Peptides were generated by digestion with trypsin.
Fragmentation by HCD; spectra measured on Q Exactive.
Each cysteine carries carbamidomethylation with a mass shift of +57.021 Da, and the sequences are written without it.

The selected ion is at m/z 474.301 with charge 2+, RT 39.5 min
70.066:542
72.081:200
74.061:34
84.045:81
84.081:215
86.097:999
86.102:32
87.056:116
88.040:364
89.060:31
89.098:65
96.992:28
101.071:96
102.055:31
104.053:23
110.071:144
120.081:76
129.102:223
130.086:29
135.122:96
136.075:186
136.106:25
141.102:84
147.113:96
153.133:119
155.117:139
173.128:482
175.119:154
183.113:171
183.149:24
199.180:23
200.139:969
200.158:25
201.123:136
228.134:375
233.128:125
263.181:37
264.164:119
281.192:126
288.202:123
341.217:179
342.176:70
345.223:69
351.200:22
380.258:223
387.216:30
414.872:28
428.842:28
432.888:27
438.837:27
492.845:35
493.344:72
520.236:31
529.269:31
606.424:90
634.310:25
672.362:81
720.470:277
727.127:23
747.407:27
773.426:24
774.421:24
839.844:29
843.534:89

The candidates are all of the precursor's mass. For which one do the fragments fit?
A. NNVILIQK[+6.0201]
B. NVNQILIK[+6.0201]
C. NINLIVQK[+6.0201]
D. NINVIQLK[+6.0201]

C, sequence NINLIVQK[+6.0201]. Number of matched b and y ions: 2 for A, 1 for B, 8 for C and 5 for D.

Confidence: very high, 99%
Fragment annotation: y1 153.133; y2 281.192; y3 380.258; y4 493.344; y5 606.424; y6 720.470; b2 228.134; b3 342.176; y1-18 135.122; y1-17 136.106; y2-18 263.181; y2-17 264.164; a1 87.056; a2 200.139; internal INL 341.217; immonium V 72.081; immonium Q-17 84.045; immonium L/I 86.097; immonium Q 101.071